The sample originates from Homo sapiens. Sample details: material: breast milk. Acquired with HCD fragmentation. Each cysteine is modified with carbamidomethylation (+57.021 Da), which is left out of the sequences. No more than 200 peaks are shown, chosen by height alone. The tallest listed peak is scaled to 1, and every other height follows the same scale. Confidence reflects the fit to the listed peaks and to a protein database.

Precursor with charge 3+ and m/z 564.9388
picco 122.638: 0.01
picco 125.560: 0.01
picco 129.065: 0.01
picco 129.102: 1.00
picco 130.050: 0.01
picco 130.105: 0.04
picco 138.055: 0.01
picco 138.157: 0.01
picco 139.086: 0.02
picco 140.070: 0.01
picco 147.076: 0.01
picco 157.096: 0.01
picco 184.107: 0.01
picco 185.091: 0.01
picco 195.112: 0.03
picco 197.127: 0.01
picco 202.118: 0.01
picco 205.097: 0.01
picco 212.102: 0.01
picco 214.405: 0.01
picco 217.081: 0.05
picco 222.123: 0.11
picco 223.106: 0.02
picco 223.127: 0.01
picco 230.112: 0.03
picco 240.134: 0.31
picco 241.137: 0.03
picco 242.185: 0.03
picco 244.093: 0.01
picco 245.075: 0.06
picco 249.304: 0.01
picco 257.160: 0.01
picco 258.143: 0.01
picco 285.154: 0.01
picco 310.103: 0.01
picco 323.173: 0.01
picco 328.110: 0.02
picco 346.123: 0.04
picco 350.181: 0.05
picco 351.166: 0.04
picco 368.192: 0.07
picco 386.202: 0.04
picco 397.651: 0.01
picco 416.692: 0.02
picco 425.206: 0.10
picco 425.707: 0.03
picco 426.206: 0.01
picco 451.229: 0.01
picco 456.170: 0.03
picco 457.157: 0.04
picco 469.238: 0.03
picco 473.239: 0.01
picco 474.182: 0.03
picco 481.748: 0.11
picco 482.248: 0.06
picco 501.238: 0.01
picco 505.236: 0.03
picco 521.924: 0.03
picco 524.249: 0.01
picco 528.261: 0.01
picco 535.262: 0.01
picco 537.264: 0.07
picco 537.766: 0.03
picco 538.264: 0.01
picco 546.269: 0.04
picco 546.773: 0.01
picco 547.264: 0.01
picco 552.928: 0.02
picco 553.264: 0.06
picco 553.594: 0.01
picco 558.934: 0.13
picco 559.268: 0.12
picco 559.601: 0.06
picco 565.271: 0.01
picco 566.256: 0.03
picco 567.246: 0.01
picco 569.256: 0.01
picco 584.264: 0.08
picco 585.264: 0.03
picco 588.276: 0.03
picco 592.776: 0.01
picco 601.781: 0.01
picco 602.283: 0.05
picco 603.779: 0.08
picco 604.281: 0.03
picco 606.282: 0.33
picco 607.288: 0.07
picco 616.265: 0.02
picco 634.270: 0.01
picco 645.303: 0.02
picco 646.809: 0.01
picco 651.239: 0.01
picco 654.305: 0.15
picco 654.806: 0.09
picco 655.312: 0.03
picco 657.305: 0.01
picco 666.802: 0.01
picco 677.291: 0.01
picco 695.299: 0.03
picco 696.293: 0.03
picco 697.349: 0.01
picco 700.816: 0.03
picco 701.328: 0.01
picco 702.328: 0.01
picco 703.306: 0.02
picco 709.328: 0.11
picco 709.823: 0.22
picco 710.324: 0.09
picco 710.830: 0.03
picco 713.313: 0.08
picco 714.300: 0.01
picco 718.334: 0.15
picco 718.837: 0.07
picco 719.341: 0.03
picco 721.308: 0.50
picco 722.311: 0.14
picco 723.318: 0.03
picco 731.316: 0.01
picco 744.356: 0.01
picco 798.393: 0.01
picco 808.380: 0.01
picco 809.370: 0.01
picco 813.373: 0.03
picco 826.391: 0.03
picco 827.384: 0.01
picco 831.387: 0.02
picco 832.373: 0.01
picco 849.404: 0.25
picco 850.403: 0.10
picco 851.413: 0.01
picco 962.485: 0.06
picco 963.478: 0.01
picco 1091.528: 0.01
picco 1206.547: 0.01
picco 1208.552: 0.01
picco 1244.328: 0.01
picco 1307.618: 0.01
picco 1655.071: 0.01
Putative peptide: EKQTDEIKDTRNES, probability 99%
PTMs: none
Molecular formula: C67H113N21O30
Monoisotopic mass: 1691.7962 Da
Precursor mass error: -1.0 ppm
Bonds covered: 10 of 13
Protein: Alpha-S1-casein (CSN1S1, P47710)
Protein positions: 58-71
Neutral mass: 1691.795 Da
Stretches of unproven order: R11-S14
Interpreted peaks:
b3-NH3^2+	185.091
int(QT-CO)	202.118
int(QT-H2O)	212.102
y2-H2O	217.081
int(QT)	230.112
b2-H2O	240.134
b2-H2O iso1	241.137
int(IK)	242.185
int(NE)	244.093
int(DE)	245.075
int(KQ)	257.160
b2	258.143
int(TDE-H2O)	328.110
int(TDE)	346.123
b3-H2O	368.192
b3	386.202
y7-NH3^2+	416.692
y7^2+	425.206
y7^2+ iso1	425.707
y7^2+ iso2	426.206
b4-H2O	469.238
y8-NH3^2+	473.239
int(QTDE)	474.182
y8^2+	481.748
y8^2+ iso1	482.248
int(TRNE)	501.238
y4	505.236
y13^3+	521.924
b9-H2O^2+	535.262
y9-H2O^2+	537.264
y9-H2O^2+ iso1	537.766
y9-H2O^2+ iso2	538.264
y9^2+	546.269
y9^2+ iso1	546.773
prec-H2O^3+	558.934
prec-H2O^3+ iso1	559.268
prec-H2O^3+ iso2	559.601
b5-H2O	584.264
b5-H2O iso1	585.264
y5-H2O	588.276
y10^2+	603.779
y10^2+ iso1	604.281
y5	606.282
y5 iso1	607.288
y11-H2O^2+	645.303
y11^2+	654.305
y11^2+ iso1	654.806
y11^2+ iso2	655.312
y12-H2O^2+	709.328
y12-NH3^2+	709.823
y12-NH3^2+ iso1	710.324
y12-NH3^2+ iso2	710.830
b6-H2O	713.313
y12^2+	718.334
y12^2+ iso1	718.837
y12^2+ iso2	719.341
y6	721.308
y6 iso1	722.311
y6 iso2	723.318
b6	731.316
b7-H2O	826.391
y7-H2O	831.387
y7-NH3	832.373
y7	849.404
y7 iso1	850.403
y7 iso2	851.413
y8	962.485
y9	1091.528
y10	1206.547